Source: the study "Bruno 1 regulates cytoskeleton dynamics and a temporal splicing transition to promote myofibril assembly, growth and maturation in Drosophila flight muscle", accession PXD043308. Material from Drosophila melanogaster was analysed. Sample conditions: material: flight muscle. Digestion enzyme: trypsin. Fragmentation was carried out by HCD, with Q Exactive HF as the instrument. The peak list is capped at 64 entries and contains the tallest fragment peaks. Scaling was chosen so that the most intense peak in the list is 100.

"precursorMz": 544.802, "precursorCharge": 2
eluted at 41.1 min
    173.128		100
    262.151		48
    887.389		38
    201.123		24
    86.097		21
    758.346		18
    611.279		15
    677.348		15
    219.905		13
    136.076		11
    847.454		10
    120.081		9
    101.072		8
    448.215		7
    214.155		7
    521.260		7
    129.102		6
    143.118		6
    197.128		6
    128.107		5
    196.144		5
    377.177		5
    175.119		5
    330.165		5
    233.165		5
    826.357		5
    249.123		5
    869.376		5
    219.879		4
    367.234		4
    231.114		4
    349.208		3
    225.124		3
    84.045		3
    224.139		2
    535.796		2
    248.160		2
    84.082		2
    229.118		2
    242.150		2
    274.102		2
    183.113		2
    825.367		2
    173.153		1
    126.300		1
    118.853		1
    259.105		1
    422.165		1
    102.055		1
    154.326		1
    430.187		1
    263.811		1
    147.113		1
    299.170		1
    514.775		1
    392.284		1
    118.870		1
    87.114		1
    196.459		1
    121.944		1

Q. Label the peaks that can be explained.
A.
147.113 → y1
248.160 → y2
349.208 → y3
521.260 → y5
677.348 → y7
847.454 → y9
242.150 → b2
299.170 → b3
129.102 → y1-H2O
224.139 → b2-H2O
225.124 → b2-NH3
101.072 → a1
214.155 → a2
535.796 → parent-H2O 2+
84.045 → imm(Q-NH3)
84.082 → imm(K-NH3)
86.097 → imm(L/I)

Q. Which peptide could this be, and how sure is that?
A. QLGIGVGDTTK
Chance of being right: 0.99

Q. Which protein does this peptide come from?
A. GH08937p (ND-24, Q7JYN2), residues 175 to 185.

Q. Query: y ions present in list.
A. y1, y2, y3, y5, y7 and y9.

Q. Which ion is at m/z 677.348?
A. Ion y7 is the peak at m/z 677.348: the last 7 residues (GVGDTTK), charge 1+.